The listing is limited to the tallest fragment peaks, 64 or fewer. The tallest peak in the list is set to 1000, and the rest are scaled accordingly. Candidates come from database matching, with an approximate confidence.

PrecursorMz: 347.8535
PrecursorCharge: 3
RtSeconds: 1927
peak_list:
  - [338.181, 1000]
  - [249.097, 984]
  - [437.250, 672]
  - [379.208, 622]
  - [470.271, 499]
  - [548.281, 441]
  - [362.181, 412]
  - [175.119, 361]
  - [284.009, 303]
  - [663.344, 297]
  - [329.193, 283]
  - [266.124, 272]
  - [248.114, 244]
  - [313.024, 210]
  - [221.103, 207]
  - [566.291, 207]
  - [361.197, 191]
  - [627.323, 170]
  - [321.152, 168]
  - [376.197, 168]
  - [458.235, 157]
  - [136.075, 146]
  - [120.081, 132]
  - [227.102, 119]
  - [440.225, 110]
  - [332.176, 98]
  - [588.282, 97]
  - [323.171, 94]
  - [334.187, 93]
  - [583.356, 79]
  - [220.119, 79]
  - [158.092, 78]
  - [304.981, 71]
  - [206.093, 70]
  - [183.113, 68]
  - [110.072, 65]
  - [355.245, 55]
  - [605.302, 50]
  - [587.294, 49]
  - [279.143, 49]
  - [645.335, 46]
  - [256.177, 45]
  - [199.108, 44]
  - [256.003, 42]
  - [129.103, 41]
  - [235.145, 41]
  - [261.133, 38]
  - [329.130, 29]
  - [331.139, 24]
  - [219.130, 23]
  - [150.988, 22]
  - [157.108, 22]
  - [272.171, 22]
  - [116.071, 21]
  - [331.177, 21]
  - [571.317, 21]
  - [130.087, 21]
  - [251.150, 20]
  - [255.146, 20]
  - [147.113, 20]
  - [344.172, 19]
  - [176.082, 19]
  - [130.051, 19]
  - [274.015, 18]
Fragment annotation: [(175.119, "y1"), (338.181, "y2"), (437.250, "y3"), (219.130, "y3^2+"), (566.291, "y4"), (663.344, "y5"), (332.176, "y5^2+"), (266.124, "b2"), (379.208, "b3"), (605.302, "b5"), (157.108, "y1-18"), (158.092, "y1-17"), (321.152, "y2-17"), (548.281, "y4-18"), (645.335, "y5-18"), (323.171, "y5-18^2+"), (248.114, "b2-18"), (249.097, "b2-17"), (361.197, "b3-18"), (362.181, "b3-17"), (587.294, "b5-18"), (344.172, "b6-17^2+"), (199.108, "int PE-28"), (227.102, "int PE"), (251.150, "int HI"), (110.072, "Imm-H"), (136.075, "Imm-Y")]
Proposed sequence: QHIPEVYR
Confidence in the match: firm
Calculated mass: 1040.5403 Da; Intensity explained: 67%; Bonds covered: 6 of 7; Taxon: Homo sapiens; Residues whose order the peaks leave open: Q1-H2

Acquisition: Sample from Homo sapiens. Fragmented using HCD.